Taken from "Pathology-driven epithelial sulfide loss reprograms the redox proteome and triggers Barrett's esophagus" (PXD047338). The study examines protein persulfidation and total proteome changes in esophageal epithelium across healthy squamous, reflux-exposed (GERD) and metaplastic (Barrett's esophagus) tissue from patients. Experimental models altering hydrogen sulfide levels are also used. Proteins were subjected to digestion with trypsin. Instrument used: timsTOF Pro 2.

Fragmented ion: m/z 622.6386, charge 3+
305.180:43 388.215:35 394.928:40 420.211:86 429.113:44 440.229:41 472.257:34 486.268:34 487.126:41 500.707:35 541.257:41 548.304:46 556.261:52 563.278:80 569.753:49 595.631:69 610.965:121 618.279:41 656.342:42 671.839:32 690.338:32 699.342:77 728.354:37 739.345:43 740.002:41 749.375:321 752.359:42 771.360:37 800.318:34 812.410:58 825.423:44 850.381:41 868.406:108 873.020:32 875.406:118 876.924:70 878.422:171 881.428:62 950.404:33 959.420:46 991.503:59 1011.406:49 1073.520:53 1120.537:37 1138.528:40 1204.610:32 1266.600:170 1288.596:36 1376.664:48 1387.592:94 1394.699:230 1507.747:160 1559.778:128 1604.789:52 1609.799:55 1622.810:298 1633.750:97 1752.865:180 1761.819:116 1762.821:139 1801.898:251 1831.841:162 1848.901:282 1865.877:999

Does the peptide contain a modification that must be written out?
Yes. The peptide carries the following: oxidation on M7.

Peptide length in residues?
Residue count: 16.

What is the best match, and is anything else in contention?
NEDLKQM[Oxidation]LESNKDSAK
Confidence: almost certain, 99%

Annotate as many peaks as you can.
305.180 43 y3
388.215 35 ?
394.928 40 ?
420.211 86 y4
429.113 44 ?
440.229 41 ?
472.257 34 ?
486.268 34 ?
487.126 41 ?
500.707 35 ?
541.257 41 ?
548.304 46 y5
556.261 52 ?
563.278 80 ?
569.753 49 ?
595.631 69 ?
610.965 121 ?
618.279 41 ?
656.342 42 ?
671.839 32 ?
690.338 32 ?
699.342 77 ?
728.354 37 b6
739.345 43 ?
740.002 41 ?
749.375 321 y7
752.359 42 ?
771.360 37 ?
800.318 34 ?
812.410 58 ?
825.423 44 ?
850.381 41 ?
868.406 108 ?
873.020 32 ?
875.406 118 b7
876.924 70 ?
878.422 171 y8
881.428 62 ?
950.404 33 ?
959.420 46 ?
991.503 59 y9
1011.406 49 ?
1073.520 53 ?
1120.537 37 y10-18
1138.528 40 y10
1204.610 32 ?
1266.600 170 y11
1288.596 36 ?
1376.664 48 y12-18
1387.592 94 ?
1394.699 230 y12
1507.747 160 ?
1559.778 128 ?
1604.789 52 y14-18
1609.799 55 ?
1622.810 298 y14
1633.750 97 ?
1752.865 180 ?
1761.819 116 ?
1762.821 139 ?
1801.898 251 ?
1831.841 162 ?
1848.901 282 ?
1865.877 999 ?

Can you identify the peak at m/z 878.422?
You are looking at y8 at m/z 878.422, which corresponds to the last 8 residues (ESNKDSAK), charge 1+.

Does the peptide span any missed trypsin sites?
The chain stayed uncut after K5 and K12, which makes 2.